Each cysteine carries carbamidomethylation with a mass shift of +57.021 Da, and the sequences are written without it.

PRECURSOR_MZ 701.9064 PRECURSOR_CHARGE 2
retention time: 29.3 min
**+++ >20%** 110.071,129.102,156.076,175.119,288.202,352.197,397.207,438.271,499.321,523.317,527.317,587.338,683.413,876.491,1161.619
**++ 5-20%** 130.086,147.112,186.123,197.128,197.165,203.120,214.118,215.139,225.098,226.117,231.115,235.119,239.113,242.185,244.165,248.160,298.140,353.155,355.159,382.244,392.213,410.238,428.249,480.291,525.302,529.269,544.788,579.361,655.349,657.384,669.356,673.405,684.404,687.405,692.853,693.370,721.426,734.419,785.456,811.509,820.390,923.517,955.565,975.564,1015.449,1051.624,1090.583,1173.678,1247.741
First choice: KIADVPAEVKPVH
Estimated probability: 99%
Modifications: none; Molecular formula: C64H107N17O18; Calculated monoisotopic mass: 1401.7980 Da; Precursor mass error: +0.2 ppm; Bond coverage: 8 of 12; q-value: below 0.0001; Protein match: Calcium-transporting ATPase (100113791, A0A7M7QQJ2); Location: 990-1002; Order not fixed by the main ion series: K1-I2, P6-E8, P11-V12
Matched peaks: 156.076 y1+, 352.197 y3+, 480.291 y4+, 579.361 y5+, 876.491 y8+, 975.564 y9+, 1090.583 y10+, 1161.619 y11+, 242.185 b2+, 428.249 b4+, 527.317 b5+, 923.517 b9+, 1051.624 b10+, 1247.741 b12+, 410.238 b4-H2O+, 499.321 a5+, 298.140 int(PAE), 397.207 int(VPAE), 525.302 int(PAEVK), 110.071 Imm-H

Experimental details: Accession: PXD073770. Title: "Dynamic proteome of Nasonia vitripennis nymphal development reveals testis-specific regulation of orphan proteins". The material is from Nasonia vitripennis. The proteins had been digested by trypsin. Mass spectrometer: Q Exactive HF.